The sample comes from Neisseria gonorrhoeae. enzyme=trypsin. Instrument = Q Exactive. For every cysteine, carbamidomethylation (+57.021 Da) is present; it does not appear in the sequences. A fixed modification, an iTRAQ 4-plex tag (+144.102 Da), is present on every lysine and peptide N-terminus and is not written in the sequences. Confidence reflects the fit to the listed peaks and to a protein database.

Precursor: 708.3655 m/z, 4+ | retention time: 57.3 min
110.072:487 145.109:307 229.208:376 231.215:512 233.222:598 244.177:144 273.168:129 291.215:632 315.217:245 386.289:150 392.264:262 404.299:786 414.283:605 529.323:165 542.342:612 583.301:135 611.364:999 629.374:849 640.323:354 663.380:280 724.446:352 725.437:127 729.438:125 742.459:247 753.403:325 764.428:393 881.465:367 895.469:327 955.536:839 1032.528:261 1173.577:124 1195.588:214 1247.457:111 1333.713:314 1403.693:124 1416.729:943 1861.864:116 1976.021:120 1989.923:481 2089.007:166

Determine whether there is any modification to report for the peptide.
Negative.

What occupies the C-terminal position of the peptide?
It is lysine (K).

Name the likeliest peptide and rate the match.
VAVQSLVGANQDTHAYHMTSGDIK 99%

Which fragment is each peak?
110.072 imm H
145.109 cleaved tag
244.177 b1+
291.215 y1+
315.217 b2+
386.289 a3+
404.299 y2+
414.283 b3+
542.342 b4+
611.364 b5-H2O+
629.374 b5+
663.380 y5+
724.446 b6-H2O+
725.437 b6-NH3+
742.459 b6+
764.428 y6+
895.469 y7+
1032.528 y8+
1195.588 y9+
1403.693 y11+
1861.864 y15+
1989.923 y17+
2089.007 y18+
Probably mixed in: QFYGIQFHPEVTHTK [z=3] - y2+ 392.264, y3+ 529.323, b3+ 583.301, b4+ 640.323, y5+ 729.438, b5+ 753.403, b6+ 881.465, y7+ 955.536